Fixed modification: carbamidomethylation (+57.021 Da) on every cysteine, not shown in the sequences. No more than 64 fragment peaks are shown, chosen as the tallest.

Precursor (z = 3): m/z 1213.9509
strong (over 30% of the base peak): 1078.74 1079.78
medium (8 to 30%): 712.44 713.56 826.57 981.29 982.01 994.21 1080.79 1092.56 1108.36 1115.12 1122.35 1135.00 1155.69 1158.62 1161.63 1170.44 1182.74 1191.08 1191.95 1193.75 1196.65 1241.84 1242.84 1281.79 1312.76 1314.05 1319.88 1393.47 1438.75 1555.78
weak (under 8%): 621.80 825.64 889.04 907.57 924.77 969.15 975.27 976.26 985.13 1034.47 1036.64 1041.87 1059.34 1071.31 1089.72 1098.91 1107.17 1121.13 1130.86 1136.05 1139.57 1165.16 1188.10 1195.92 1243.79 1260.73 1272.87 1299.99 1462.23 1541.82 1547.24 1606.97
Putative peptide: MFSPSPAHFGAEPNSNTN[+0.9840]VIDLAYPGVLPVVNKR
Reliability: 40%
Other candidates: MFSPSPAHFGAEPNSNTNVIDLAYPGVLPVVN[+0.9840]KR (15%); MFSPSPAHFGAEPNSN[+0.9840]TNVIDLAYPGVLPVVNKR (15%); MFSPSPAHFGAEPN[+0.9840]SNTNVIDLAYPGVLPVVNKR (10%); another sequence or form (20%)
Too few site-determining ions to place the modification firmly.
Interpreted peaks, assuming the first:
712.44,y6
825.64,y7 +L
924.77,y8 +V
1078.74,y10 +PG
1241.84,y11 +Y
1312.76,y12 +A
713.56,y13(2+) +L
1319.88,y25(2+)
1393.47,y26(2+) +F
1092.56,y31(3+)
1170.44,y33(3+) +FS
1059.34,b10
994.21,b19(2+)
1108.36,b21(2+) +ID
1281.79,b24(2+) +LAY
907.57,y8-NH3
1155.69,b22-H2O(2+)
1191.08,y22(2+) or b23-H2O(2+)
1079.78,y10 M+1
1242.84,y11 M+1

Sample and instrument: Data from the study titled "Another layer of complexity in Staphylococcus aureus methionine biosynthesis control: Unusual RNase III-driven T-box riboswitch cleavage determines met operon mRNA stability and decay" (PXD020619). Organism(s): Staphylococcus aureus subsp. aureus str. Newman. Protein digestion was performed with trypsin. Precursors were fragmented using CID. Low-resolution MS/MS; allow 0.5 m/z on fragment masses.